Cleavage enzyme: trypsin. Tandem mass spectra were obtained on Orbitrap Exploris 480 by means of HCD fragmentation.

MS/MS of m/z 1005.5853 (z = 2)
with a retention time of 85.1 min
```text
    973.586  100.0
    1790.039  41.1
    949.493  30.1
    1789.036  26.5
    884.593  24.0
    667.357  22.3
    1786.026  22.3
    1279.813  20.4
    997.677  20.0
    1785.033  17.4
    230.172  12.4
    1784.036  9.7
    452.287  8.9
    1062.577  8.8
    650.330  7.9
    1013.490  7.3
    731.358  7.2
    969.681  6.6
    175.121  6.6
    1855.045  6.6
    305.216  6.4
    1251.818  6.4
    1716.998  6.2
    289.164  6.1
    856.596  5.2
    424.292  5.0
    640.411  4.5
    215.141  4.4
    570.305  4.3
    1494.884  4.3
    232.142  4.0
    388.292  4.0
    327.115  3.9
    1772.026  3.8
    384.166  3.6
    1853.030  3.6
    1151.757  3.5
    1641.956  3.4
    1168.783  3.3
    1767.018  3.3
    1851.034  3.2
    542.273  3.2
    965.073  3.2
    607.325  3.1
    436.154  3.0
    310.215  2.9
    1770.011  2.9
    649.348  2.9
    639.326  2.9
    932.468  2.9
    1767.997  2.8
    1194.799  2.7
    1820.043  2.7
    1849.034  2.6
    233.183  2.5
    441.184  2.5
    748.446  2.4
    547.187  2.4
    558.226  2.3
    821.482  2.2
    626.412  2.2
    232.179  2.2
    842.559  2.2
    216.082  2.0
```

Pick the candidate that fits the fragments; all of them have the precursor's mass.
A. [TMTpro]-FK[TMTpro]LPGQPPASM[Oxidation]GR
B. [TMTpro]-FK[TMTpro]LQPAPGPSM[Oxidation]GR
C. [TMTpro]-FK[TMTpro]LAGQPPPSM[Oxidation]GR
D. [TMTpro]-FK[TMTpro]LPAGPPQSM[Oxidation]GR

A; [TMTpro]-FK[TMTpro]LPGQPPASM[Oxidation]GR.

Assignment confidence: very high
Labelled peaks: 175.12 (y1), 232.14 (y2), 305.22 (cleaved tag), 424.29 (a1), 452.29 (b1), 570.31 (y6-CH4SO), 640.41 (b6²⁺), 667.36 (y7-CH4SO), 731.36 (y7), 856.60 (a2), 884.59 (b2), 949.49 (y10-CH4SO), 969.68 (a3), 973.59 (precursor-CH4SO²⁺), 997.68 (b3), 1013.49 (y10), 1062.58 (y11-CH4SO), 1151.76 (b5), 1251.82 (a6), 1279.81 (b6), 1494.88 (y12-CH4SO)